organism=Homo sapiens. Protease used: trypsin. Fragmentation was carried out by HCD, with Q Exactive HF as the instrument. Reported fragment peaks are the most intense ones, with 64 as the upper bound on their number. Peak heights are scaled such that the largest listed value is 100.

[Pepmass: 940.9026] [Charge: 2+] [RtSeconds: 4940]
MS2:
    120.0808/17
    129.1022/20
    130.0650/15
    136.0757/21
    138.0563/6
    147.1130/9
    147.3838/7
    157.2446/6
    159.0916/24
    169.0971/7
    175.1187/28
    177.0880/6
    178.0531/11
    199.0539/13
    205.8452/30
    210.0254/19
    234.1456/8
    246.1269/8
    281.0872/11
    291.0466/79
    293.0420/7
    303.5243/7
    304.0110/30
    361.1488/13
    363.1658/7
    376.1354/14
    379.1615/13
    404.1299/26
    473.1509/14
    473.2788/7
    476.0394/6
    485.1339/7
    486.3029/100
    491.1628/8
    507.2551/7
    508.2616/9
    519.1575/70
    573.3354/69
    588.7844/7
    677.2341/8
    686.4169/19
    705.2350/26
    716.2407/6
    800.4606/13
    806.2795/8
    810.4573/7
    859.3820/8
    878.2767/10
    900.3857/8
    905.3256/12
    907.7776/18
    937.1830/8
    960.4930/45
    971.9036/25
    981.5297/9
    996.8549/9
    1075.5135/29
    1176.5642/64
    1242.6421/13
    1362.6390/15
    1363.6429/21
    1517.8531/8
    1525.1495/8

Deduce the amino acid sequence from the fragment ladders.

Neutral precursor mass: 1879.791 Da, from m/z 940.9026 at charge 2+.

y ions read from the C-terminal end; the starting point is water plus a proton (19.018):
y1 175.1187: +156.1009 = R
y? 486.3029: +311.1842 = a gap of unknown composition
y? 573.3354: +87.0325 = S
y? 686.4169: +113.0815 = L/I
y? 800.4606: +114.0437 = N
y? 960.4930: +160.0324 = C(+57.02)
y? 1075.5135: +115.0205 = D
y? 1176.5642: +101.0507 = T
y? 1362.6390: +186.0748 = W
Intact peptide (MH+) less the final y ion: 518.16 = a gap of unknown composition

b fragments, read from the N-terminus, starting with one proton (1.007):
b? 291.0466: +290.0393 = a gap of unknown composition
b? 404.1299: +113.0833 = L/I
b? 519.1575: +115.0276 = D
b? 705.2350: +186.0775 = W
b? 806.2795: +101.0445 = T

Together the steps give {290.0393}LDWTDC[+57.0215]NLS{311.1842}R, with each open stretch written as its mass. Mass does not tell L from I, so L stands for either.

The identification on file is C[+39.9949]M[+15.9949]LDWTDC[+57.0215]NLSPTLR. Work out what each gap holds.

290.0393: C[+39.9949]M[+15.9949], 290.039 by calculation
311.1842: PTL, 311.185 by calculation
The whole peptide comes to 1879.790 Da, against 1879.791 measured.

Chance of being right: 90%
Interpreted peaks: 175.12 (y1) | 486.30 (y4) | 573.34 (y5) | 686.42 (y6) | 800.46 (y7) | 960.49 (y8) | 1075.51 (y9) | 1176.56 (y10) | 588.78 (y10++) | 1362.64 (y11) | 291.05 (b2) | 404.13 (b3) | 519.16 (b4) | 705.24 (b5) | 806.28 (b6) | 376.14 (a3) | 491.16 (a4) | 159.09 (immonium W) | 1363.64 (y11 13C)